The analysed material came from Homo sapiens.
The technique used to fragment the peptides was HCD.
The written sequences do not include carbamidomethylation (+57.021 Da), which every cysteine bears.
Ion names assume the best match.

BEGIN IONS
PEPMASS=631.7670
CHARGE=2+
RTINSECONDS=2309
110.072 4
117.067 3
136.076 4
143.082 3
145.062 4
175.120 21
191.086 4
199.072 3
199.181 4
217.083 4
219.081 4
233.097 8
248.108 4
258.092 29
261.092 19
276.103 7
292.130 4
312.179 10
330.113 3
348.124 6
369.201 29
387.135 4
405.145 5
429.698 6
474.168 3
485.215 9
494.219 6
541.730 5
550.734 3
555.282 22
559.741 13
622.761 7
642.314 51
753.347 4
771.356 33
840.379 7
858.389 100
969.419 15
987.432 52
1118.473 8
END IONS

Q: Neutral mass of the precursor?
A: 1261.519 Da, from (m/z − 1.00728) × 2.

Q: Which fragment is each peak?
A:
- y(1), 175.120
- y(2), 312.179
- y(3), 369.201
- y(4), 555.282
- y(5), 642.314
- y(6), 771.356
- y(7), 858.389
- y(7)^2+, 429.698
- y(8), 987.432
- y(8)^2+, 494.219
- y(9), 1118.473
- y(9)^2+, 559.741
- b(2), 145.062
- b(3), 276.103
- b(4), 405.145
- y(6)-H2O, 753.347
- y(7)-H2O, 840.379
- y(8)-H2O, 969.419
- y(8)-H2O^2+, 485.215
- y(9)-H2O^2+, 550.734
- b(3)-H2O, 258.092
- b(4)-H2O, 387.135
- b(5)-H2O, 474.168
- a(2), 117.067
- a(3), 248.108
- p-H2O^2+, 622.761
- int. SM-CO, 191.086
- int. ES-H2O, 199.072
- int. ES, 217.083
- int. SM, 219.081
- int. ME-CO, 233.097
- int. ME, 261.092
- int. SME-H2O, 330.113
- int. SME, 348.124
- immonium H, 110.072

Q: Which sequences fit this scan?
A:
  GSMESESWGHR [99%]